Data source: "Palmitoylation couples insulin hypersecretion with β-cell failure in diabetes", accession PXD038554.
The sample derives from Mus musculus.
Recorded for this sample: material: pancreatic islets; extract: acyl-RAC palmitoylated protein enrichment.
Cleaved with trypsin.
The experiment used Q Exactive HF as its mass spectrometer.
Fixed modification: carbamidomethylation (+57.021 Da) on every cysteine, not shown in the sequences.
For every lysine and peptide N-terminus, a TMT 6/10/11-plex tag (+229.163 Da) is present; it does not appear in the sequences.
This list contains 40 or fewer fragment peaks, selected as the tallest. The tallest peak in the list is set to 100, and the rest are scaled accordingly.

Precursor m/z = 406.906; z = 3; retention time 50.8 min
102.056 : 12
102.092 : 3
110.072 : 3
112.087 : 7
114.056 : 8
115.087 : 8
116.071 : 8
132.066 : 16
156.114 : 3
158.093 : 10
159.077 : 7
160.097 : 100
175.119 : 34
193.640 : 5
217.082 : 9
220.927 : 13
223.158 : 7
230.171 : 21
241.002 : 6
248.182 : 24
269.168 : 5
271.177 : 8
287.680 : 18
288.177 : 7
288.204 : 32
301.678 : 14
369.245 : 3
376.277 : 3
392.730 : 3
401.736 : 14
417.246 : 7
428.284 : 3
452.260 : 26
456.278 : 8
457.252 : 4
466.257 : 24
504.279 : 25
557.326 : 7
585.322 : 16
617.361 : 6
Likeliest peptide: RSEVTELR
P(correct): 0.99
Modified residues: only the fixed ones
Explained intensity: 42%
Bonds covered: 5 of 7
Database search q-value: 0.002
Neutral mass: 1217.696 Da
Termini: one end was not made by the enzyme
Peak labels: imm. E at 102.056; imm. R-NH3 at 112.087; y1-NH3 at 158.093; y1 at 175.119; b1²⁺ at 193.640; whole tag at 230.171; y2-NH3 at 271.177; y2 at 288.204; b3²⁺ at 301.678; b5-H2O²⁺ at 392.730; b5²⁺ at 401.736; y3 at 417.246; b2-NH3 at 456.278; b6-H2O²⁺ at 457.252; b6²⁺ at 466.257; b3-NH3 at 585.322; y5 at 617.361